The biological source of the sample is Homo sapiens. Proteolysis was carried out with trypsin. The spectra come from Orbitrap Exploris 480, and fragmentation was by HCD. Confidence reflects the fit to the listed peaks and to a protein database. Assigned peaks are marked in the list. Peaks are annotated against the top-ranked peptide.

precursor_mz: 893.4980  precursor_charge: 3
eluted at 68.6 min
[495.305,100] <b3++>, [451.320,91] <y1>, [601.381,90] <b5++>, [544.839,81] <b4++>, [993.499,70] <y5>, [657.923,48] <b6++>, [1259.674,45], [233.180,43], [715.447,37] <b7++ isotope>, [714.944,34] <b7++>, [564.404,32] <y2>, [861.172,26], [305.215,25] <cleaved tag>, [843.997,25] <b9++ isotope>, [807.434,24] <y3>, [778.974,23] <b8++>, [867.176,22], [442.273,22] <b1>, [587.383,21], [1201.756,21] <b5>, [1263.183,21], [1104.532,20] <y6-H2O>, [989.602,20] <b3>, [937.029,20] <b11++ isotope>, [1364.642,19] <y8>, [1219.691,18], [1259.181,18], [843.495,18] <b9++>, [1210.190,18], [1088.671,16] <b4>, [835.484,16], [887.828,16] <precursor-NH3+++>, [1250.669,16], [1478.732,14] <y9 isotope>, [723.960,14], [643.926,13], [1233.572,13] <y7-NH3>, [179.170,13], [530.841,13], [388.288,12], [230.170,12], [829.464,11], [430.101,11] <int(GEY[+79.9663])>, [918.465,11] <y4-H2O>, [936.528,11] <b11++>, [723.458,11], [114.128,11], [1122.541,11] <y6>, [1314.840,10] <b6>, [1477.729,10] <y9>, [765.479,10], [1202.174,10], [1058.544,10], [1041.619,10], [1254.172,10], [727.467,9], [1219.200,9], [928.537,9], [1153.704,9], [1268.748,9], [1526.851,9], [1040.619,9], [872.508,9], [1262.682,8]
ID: [+304.2071]-HK[+304.2071]DVIINQEGEY[+79.9663]IK[+304.2071]
Confidence: almost certain
Molecular formula: C99[13C]21H196N23[15N]6O36P; Theoretical neutral mass: 2677.4662 Da; Precursor error: +2.2 ppm; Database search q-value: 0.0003; Protein's organism: Homo sapiens; Neutral mass: 2677.472 Da; Order not shown by the fragments: K2-D3, G10-E11